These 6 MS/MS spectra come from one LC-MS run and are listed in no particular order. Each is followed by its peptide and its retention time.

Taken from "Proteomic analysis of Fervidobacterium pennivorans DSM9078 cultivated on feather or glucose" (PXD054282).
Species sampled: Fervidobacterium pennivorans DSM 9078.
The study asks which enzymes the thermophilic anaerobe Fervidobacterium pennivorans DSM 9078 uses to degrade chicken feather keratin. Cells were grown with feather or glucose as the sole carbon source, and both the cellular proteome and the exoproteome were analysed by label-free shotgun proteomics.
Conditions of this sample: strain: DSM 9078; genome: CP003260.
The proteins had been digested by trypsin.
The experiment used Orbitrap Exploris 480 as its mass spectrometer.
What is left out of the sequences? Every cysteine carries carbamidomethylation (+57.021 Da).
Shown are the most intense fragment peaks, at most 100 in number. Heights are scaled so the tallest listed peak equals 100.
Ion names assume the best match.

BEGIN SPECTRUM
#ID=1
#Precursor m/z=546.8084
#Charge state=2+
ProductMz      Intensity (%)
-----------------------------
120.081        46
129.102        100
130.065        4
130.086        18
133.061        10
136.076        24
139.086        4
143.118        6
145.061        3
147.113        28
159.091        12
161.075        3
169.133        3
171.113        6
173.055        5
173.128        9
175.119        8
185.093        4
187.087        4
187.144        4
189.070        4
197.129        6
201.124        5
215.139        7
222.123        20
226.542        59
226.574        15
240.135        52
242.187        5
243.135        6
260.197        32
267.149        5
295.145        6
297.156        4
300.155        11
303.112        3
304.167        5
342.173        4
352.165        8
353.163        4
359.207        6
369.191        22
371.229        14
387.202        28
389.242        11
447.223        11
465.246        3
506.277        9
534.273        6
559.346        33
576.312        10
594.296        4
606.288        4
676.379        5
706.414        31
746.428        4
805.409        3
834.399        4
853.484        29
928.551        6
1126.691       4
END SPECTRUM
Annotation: y1 147.113; y2 260.197; y3 389.242; y5 559.346; y6 706.414; y7 853.484; b2 240.135; b3 387.202; b4 534.273; y1-H2O 129.102; y1-NH3 130.086; y2-H2O 242.187; y3-H2O 371.229; b2-H2O 222.123; b3-H2O 369.191; b8-NH3 2+ 465.246; a3 359.207; a4 506.277; GI-CO internal 143.118; GI internal 171.113; IE-CO internal 215.139; IE internal 243.135; FF-CO internal 267.149; FF internal 295.145; GIE internal 300.155; FFG internal 352.165; FGIE internal 447.223; immonium F 120.081
Likeliest peptide: [Gln->pyro-Glu]-QKFFGIELK (prob. 0.99)
Recorded at 82.4 min

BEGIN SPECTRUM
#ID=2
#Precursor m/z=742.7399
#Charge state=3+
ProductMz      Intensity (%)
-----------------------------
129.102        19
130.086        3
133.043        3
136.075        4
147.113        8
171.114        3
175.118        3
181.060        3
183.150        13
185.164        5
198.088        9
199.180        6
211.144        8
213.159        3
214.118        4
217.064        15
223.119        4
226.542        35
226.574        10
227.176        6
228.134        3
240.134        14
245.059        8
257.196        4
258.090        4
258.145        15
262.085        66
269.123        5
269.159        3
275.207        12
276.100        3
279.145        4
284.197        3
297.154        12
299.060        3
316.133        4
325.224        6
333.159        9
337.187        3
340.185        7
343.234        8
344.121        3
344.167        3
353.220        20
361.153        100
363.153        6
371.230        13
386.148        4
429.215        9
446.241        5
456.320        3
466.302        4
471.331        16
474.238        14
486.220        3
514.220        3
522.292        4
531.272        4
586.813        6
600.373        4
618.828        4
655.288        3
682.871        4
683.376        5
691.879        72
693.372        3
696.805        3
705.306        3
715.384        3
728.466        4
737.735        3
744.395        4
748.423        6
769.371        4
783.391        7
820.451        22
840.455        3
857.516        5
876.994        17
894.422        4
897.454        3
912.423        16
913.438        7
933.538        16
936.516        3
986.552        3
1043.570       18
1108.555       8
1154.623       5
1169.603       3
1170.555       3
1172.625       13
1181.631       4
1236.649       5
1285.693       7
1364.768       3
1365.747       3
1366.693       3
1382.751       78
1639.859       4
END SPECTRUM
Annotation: y1 147.113; y2 275.207; y4 471.331; y5 600.373; y6 728.466; y7 857.516; y8 986.552; y9 1043.570; y9 2+ 522.292; y10 1172.625; y10 2+ 586.813; y11 1285.693; y12 1382.751; y12 2+ 691.879; y13 2+ 748.423; y15 2+ 820.451; y16 2+ 876.994; y17 2+ 933.538; b2 262.085; b3 361.153; b4 474.238; y1-H2O 129.102; y1-NH3 130.086; y2-H2O 257.196; y10-H2O 1154.623; y12-NH3 1365.747; y12-H2O 2+ 682.871; y12-NH3 2+ 683.376; b2-CH4SO 198.088; b2-NH3 245.059; b3-CH4SO 297.154; b3-NH3 344.121; a3 333.159; a4 446.241; LG internal 171.114; IP-CO internal 183.150; VI-CO internal 185.164; IL-CO internal 199.180; IP internal 211.144; VI internal 213.159; NV internal 214.118; IL internal 227.176; EK-H2O internal 240.134; EK internal 258.145; ILG internal 284.197; PVK internal 325.224; PLE internal 340.185; ILGS internal 371.230
Likeliest peptide: M[Oxidation]NVILGSIPLEGEEKEPVKK (prob. 0.99)
Recorded at 56.1 min

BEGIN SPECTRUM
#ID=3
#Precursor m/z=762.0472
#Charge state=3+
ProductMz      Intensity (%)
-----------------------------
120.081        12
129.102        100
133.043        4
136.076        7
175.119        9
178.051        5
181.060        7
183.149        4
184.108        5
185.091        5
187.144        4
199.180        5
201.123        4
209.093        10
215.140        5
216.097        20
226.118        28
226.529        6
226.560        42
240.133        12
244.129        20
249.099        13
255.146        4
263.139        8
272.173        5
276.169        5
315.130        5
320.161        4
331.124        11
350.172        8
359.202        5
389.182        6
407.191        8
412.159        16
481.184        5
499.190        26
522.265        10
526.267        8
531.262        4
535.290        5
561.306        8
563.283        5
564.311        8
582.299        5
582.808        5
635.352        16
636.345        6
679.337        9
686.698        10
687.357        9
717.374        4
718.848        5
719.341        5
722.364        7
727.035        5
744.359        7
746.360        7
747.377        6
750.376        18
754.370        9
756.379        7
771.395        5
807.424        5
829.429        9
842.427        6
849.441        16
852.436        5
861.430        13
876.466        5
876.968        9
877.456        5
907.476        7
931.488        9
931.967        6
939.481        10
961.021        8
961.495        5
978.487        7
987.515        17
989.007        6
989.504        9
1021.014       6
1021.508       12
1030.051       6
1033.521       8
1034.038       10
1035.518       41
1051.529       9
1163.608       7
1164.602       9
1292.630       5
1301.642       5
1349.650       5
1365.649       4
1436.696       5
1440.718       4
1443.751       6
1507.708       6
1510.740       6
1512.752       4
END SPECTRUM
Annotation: y1 175.119; y4 564.311; y5 679.337; y6 807.424; y8 1051.529; y8 2+ 526.267; y11 1365.649; y12 1436.696; y12 2+ 718.848; y13 1507.708; y13 2+ 754.370; y15 2+ 861.430; y17 2+ 939.481; y18 2+ 1021.014; b2 244.129; b3 407.191; b5 563.283; y8-H2O 1033.521; y11-CH4SO 1301.642; y13-CH4SO 2+ 722.364; y15-CH4SO 2+ 829.429; y15-H2O 2+ 852.436; y17-CH4SO 2+ 907.476; y18-CH4SO 2+ 989.007; b2-H2O 226.118; b3-H2O 389.182; a5 535.290; precursor-NH3 3+ 756.379; GQE internal 315.130; YGV internal 320.161; immonium F 120.081; immonium Y 136.076; y18-CH4SO 2+ isotope 989.504; y18 2+ isotope 1021.508
Likeliest peptide: DKYGVTIAAGQEPM[Oxidation]KDEIFR (prob. 0.99)
Recorded at 63.1 min

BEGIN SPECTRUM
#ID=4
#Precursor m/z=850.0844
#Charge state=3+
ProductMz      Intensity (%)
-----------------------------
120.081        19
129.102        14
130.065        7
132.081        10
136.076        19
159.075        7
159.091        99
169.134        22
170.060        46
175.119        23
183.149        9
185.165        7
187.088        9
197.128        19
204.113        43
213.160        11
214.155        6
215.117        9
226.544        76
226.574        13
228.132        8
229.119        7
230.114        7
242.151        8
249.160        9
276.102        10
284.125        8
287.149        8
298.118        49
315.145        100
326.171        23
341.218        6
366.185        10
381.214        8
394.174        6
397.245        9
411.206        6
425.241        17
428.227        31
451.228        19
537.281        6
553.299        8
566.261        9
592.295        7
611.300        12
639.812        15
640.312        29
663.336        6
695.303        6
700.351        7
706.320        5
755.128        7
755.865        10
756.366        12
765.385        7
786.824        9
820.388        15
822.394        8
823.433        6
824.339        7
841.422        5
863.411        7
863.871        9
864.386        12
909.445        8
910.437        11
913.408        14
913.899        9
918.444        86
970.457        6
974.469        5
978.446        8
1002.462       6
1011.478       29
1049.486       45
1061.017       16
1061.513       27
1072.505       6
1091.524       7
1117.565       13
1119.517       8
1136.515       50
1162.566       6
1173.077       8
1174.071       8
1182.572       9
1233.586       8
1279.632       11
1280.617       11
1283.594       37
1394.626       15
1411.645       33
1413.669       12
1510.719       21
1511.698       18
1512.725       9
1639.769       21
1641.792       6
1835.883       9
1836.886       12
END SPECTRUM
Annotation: y1 175.119; y3 451.228; y4 566.261; y5 695.303; y6 824.339; y8 1049.486; y9 1136.515; y10 1283.594; y11 1411.645; y11 2+ 706.320; y12 1510.719; y12 2+ 755.865; y13 1639.769; y13 2+ 820.388; y15 1835.883; y15 2+ 918.444; y17 2+ 1011.478; y18 2+ 1061.017; y19 2+ 1117.565; b2 315.145; b3 428.227; y9-NH3 1119.517; y11-NH3 1394.626; y15-H2O 2+ 909.445; y16-NH3 2+ 974.469; y17-H2O 2+ 1002.462; y20-NH3 2+ 1173.077; b2-NH3 298.118; b3-NH3 411.206; b16-NH3 1836.886; a2 287.149; PV-CO internal 169.134; LV-CO internal 185.165; PV internal 197.128; LV internal 213.160; QL-CO internal 214.155; VE internal 229.119; QL internal 242.151; GEP internal 284.125; EPV internal 326.171; QLV internal 341.218; PVEV internal 425.241; PVEVQ internal 553.299; immonium F 120.081; immonium W 159.091; y12 2+ isotope 756.366; y18 2+ isotope 1061.513
Likeliest peptide: WQLVGEPVEVQFSPKEEDFER (prob. 0.99)
Recorded at 82.7 min

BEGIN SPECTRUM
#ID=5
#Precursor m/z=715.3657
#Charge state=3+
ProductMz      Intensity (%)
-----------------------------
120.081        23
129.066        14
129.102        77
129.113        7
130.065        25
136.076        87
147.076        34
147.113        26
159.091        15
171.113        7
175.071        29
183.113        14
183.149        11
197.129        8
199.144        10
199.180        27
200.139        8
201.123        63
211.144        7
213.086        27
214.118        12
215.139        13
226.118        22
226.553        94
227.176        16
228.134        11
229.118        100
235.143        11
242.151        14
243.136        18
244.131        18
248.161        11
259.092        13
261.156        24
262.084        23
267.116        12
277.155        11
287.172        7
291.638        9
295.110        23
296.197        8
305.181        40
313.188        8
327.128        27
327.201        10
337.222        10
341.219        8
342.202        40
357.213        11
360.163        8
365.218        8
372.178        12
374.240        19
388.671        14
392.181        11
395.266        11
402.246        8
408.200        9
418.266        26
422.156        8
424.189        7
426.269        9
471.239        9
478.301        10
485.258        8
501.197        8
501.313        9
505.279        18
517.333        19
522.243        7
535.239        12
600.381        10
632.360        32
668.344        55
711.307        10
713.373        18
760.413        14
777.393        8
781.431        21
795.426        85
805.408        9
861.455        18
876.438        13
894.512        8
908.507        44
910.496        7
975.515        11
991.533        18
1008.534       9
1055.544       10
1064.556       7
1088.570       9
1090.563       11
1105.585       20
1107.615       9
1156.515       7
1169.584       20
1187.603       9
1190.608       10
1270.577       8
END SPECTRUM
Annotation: y1 147.113; y2 248.161; y3 305.181; y4 418.266; y5 517.333; y6 632.360; y7 795.426; y8 908.507; y9 1055.544; y10 1169.584; b2 229.118; b3 342.202; b6 713.373; b7 876.438; y1-H2O 129.102; y3-H2O 287.172; y10-CH4SO 1105.585; a2 201.123; LEE internal 372.178; EYV internal 392.181; EEY internal 422.156; M[Oxidation]IY internal 424.189; ELLE internal 485.258; LEEY internal 535.239; immonium Y 136.076
Likeliest peptide: VELLEEYVNM[Oxidation]IYDVLGTK (prob. 0.99)
Another precursor seems to contribute: VAAAILGMDISELTCVVLNR, charge 3, m/z 715.72; its peaks: b2 171.113; b3 242.151; b4 313.188; y3 402.246; b5 426.269; y4 501.313; y5 600.381; y6 760.413; y7 861.455
Recorded at 99.5 min

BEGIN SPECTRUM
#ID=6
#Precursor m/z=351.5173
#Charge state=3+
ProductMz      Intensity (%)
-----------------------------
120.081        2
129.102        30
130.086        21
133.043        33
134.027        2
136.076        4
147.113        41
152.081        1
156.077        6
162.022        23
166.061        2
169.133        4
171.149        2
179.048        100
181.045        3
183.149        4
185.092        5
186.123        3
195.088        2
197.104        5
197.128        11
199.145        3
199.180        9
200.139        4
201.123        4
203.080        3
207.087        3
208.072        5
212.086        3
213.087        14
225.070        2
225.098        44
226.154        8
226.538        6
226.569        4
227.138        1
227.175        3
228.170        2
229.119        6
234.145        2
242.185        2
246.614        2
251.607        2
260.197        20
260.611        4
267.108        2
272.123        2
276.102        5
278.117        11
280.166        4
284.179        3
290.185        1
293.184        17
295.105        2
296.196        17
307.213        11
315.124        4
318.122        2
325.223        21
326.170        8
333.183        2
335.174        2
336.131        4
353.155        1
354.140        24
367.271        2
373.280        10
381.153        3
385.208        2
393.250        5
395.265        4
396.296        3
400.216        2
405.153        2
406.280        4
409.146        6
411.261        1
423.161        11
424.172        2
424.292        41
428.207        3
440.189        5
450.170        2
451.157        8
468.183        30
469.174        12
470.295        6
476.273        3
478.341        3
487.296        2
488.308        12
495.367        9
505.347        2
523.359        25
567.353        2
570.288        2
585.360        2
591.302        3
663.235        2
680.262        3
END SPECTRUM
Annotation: y1 147.113; y2 260.197; y3 373.280; y4 488.308; y5 585.360; y5 2+ 293.184; b2 225.098; b3 354.140; b4 468.183; b6 680.262; y1-H2O 129.102; y1-NH3 130.086; y2-H2O 242.185; y4-H2O 470.295; y5-H2O 567.353; y5-H2O 2+ 284.179; b2-H2O 207.087; b3-H2O 336.131; b4-H2O 450.170; b4-NH3 451.157; b6-NH3 663.235; a2 197.104; a4 440.189; PDI internal 326.170; HEN internal 381.153
Likeliest peptide: SHENPDIIK (prob. 0.99)
Recorded at 19.0 min